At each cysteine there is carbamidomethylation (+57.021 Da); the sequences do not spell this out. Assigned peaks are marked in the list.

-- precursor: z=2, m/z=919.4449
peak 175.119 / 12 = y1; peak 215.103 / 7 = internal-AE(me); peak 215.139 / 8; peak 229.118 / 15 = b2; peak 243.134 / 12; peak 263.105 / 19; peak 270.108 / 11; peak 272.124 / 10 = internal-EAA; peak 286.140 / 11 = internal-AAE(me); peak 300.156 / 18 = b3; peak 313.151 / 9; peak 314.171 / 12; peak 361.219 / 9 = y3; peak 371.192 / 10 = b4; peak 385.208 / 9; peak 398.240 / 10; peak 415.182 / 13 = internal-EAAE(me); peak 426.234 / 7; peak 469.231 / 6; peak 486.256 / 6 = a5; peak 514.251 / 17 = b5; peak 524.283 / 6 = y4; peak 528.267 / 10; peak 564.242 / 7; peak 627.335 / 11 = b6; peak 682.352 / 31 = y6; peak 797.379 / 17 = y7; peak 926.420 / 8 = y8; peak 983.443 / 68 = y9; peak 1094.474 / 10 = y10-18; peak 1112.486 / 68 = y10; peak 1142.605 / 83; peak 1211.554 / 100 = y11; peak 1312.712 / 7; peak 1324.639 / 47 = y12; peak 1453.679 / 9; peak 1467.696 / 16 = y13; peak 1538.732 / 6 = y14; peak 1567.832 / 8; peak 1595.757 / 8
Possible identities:
* VEAAE(me)IVEGEDSAYSVR (prob. 80%)
* VE(me)AAEIVEGEDSAYSVR (prob. 10%)
Taxon: Homo sapiens | Measured neutral mass: 1836.875 Da

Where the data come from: The study covers Homo sapiens and Mus musculus. Conditions of this sample: strain: C2 myotubes; material: myotube lysate pull-down eluate (gel band). Enzymatic digestion was performed using trypsin. Analysis was carried out on Q Exactive. Processing: isotope clusters collapsed and converted to charge 1; other peaks left as measured.